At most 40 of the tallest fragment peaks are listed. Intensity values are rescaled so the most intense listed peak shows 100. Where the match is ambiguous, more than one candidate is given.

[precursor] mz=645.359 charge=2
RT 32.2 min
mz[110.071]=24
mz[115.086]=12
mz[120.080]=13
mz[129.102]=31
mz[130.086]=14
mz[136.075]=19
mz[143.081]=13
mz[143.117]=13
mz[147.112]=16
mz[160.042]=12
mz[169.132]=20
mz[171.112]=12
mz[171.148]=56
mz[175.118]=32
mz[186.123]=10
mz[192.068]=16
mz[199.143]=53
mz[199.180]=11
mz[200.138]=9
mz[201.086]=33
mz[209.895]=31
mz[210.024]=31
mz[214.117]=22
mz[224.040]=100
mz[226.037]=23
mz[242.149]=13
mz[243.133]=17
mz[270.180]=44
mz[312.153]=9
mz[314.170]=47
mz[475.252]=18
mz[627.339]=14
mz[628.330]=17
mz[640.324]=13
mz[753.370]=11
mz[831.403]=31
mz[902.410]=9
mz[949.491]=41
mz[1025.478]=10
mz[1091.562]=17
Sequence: VVAAPVDTNIYK [strong]
Formula: C59H96N14O18 | Explained intensity: 38% | Backbone bonds with an ion: 5 of 11 | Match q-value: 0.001 | Order not fixed by the main ion series: P5-V6, D7-Y11
Peak labels: 147.11 is y1, 753.37 is y6, 949.49 is y8, 475.25 is y8^2+, 1091.56 is y10, 199.14 is b2, 270.18 is b3, 129.10 is y1-18, 130.09 is y1-17, 171.15 is a2, 242.15 is internal-VAA, 312.15 is internal-PVD, 640.32 is internal-PVDTNI, 136.08 is immonium Y

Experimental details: Protein cleavage by trypsin. The experiment used Q Exactive HF as its mass spectrometer.